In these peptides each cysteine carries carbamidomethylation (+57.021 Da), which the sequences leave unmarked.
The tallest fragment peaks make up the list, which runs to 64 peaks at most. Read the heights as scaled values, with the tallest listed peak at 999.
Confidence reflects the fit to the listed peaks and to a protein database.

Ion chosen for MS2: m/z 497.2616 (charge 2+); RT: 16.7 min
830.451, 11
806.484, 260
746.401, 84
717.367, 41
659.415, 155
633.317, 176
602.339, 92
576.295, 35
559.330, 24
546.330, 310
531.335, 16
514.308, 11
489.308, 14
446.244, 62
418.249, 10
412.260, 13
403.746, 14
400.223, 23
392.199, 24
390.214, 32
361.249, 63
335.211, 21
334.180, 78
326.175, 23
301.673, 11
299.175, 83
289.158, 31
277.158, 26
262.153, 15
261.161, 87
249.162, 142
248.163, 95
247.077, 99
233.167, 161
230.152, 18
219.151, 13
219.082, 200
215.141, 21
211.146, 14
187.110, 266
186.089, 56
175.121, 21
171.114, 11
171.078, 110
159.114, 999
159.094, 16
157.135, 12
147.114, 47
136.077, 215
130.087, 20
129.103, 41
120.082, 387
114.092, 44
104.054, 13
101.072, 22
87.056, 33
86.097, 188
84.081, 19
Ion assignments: {"136.077": "Y immonium", "86.097": "L/I immonium", "249.162": "a2", "602.339": "y5", "261.161": "y2", "147.114": "y1", "717.367": "y6", "129.103": "y1-H2O", "87.056": "N immonium", "277.158": "b2", "392.199": "y3", "130.087": "y1-NH3", "84.081": "K-NH3 immonium", "104.054": "M immonium", "830.451": "y7", "301.673": "y5^2"}
Peptide call: YLDPLMNK
Probability: 99%
Modifications: none
Molecular formula: C45H72N10O13S
Calculated mass: 992.5001 Da
Error: +8.6 ppm
Explained intensity: 20%
Bond coverage: 6 of 7
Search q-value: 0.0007
From protein: Importin subunit beta-4 (KAP123, P40069)
Residues: 478-485
Precursor neutral mass: 992.509 Da

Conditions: The sample material stems from Saccharomyces cerevisiae. Sample details: method: nano C18 LC, Orbitrap Fusion DDA, label-free. The peptides come from proteins digested with trypsin. Precursor fragmentation: HCD.